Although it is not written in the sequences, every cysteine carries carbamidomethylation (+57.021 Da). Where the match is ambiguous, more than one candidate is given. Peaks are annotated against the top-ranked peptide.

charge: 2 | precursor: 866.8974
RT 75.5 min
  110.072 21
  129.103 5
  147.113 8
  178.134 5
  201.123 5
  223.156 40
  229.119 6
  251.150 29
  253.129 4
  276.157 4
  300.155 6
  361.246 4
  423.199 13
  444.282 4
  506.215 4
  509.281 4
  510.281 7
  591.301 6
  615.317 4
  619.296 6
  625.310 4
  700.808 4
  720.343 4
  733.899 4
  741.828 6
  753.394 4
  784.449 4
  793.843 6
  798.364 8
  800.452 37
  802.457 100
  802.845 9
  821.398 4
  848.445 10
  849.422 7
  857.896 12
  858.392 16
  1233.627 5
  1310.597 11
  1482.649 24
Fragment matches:
110.07,imm. H
129.10,y1-H2O
147.11,y1
223.16,a2
251.15,b2
423.20,b4
700.81,b12 2+
741.83,y12 2+
793.84,b13 2+
798.36,y13 2+
857.90,p-H2O 2+
858.39,p-NH3 2+
1310.60,y10
1482.65,y12
Proposed sequence: HIGDGCCLTRETWK - 90%
PTMs: only the fixed ones
Chemical formula: C72H113N23O23S2
Calculated monoisotopic mass: 1731.7821 Da
Backbone bonds with an ion: 5 of 13
Organism: Homo sapiens
Precursor neutral mass: 1731.780 Da
Order not fixed by the main ion series: G3-D4, G5-T12

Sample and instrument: Species sampled: Homo sapiens. Sample details: method: Q Exactive, LC-MS/MS. The digest was prepared with trypsin. Fragmentation technique: HCD.